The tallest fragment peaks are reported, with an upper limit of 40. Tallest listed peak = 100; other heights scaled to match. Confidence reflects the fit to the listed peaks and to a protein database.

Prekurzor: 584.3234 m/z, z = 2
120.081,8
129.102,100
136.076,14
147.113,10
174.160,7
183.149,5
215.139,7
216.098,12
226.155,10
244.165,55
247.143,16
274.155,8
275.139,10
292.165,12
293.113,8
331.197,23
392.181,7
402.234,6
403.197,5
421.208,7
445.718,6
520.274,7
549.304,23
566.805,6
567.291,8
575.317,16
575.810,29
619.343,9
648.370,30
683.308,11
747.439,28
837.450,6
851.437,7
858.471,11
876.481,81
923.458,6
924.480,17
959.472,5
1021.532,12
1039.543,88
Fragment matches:
147.113: y1 +K
244.165: y2 +P
331.197: y3 +S
402.234: y4 +A
549.304: y5 +F
648.370: y6 +V
747.439: y7 +V
876.481: y8 +E
1039.543: y9 +Y
292.165: b2 +KY
421.208: b3 +E
520.274: b4 +V
619.343: b5 +V
837.450: b7 +FA
924.480: b8 +S
1021.532: b9 +P
129.102: y1-18
226.155: y2-18
858.471: y8-18
274.155: b2-18
275.139: b2-17
403.197: b3-18
575.317: p-18^2
575.810: p-17^2
247.143: int. VF
293.113: int. YE
392.181: int. YEV
120.081: imm F
136.076: imm Y
Peptide: KYEVVFASPK
Match confidence: confident, 99%
Close rivals: n/a
Theoretical neutral mass: 1166.6336 Da
Matched intensity: 89%
Bonds covered: 9 of 9
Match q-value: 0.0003
Taxon: Candida albicans
Observed mass: 1166.632 Da
Residues the ladder does not order: none

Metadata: Biological source: Candida albicans. Digested with trypsin. Note that the instrument was Q Exactive HF.